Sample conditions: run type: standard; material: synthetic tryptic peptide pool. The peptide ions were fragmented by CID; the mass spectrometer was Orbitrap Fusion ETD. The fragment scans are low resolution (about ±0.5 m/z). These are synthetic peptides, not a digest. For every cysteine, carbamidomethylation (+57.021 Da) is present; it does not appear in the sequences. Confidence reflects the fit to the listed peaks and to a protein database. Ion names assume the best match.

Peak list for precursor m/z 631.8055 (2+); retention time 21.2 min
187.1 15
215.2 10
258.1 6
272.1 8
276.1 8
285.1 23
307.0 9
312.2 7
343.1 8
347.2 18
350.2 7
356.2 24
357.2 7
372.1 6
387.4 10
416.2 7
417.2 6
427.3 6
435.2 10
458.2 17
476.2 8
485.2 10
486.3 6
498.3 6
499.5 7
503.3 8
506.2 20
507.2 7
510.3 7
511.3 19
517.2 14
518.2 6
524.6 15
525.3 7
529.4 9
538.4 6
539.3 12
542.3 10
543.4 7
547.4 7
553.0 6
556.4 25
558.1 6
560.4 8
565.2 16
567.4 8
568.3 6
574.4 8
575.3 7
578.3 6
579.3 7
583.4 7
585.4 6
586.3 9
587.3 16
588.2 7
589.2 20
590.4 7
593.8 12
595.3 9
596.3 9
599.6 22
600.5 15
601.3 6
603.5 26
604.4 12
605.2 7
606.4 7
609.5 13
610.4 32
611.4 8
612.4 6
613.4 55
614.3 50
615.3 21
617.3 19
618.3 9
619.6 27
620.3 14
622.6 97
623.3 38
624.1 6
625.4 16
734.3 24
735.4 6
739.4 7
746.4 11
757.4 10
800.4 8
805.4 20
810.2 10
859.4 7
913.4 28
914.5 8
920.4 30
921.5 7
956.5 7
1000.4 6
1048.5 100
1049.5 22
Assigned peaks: {"307.0": "y2 +CK", "435.2": "y3 +Q", "506.2": "y4 +A", "734.3": "y6 +VE", "805.4": "y7 +A", "920.4": "y8 +D", "1048.5": "y10 +GA", "215.2": "b2 +TI", "272.1": "b3 +G", "343.1": "b4 +A", "458.2": "b5 +D", "757.4": "b8 +AVE", "956.5": "b10 +AQ", "511.3": "b6-H2O", "610.4": "b7-H2O", "739.4": "b8-H2O", "187.1": "a2", "800.4": "a9", "622.6": "p-H2O²⁺", "507.2": "y4+i", "611.4": "b7-H2O+i", "735.4": "y6+i", "921.5": "y8+i", "1049.5": "y10+i"}
ID: TIGADAVEAQCK 99%
Calculated mass: 1261.5973 Da
Error: -0.6 ppm
Explained intensity: 35%
Cleavages seen: 8 of 11
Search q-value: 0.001
Observed mass: 1261.596 Da
Cleavage: one end was not made by the enzyme